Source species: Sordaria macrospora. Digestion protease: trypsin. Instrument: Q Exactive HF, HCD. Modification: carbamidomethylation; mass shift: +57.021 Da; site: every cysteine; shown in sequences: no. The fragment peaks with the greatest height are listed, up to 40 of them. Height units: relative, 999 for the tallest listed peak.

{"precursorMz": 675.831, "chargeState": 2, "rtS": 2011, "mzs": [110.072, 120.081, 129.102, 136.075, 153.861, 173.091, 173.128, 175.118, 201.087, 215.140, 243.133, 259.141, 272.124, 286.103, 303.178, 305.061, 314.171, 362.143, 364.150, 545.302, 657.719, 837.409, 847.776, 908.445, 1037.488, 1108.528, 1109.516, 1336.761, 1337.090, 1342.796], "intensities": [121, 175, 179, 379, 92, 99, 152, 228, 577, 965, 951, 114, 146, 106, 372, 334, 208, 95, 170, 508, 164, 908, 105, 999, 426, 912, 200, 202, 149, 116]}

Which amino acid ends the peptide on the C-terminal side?
R, arginine.

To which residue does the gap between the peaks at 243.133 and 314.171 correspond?
The spacing comes out at 71.038. That corresponds to alanine (A), residue mass 71.037.

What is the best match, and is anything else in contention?
LEAEAYELEQR
ID confidence: very strong
Not ruled out: none

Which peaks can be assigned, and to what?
[(175.118, "y1 +R"), (303.178, "y2 +Q"), (545.302, "y4 +LE"), (837.409, "y6 +YE"), (908.445, "y7 +A"), (1037.488, "y8 +E"), (1108.528, "y9 +A"), (243.133, "b2 +LE"), (314.171, "b3 +A"), (215.140, "a2"), (173.091, "int(EA-CO)"), (201.087, "int(EA)"), (272.124, "int(AEA)"), (364.150, "int(EAY)"), (136.075, "imm Y")]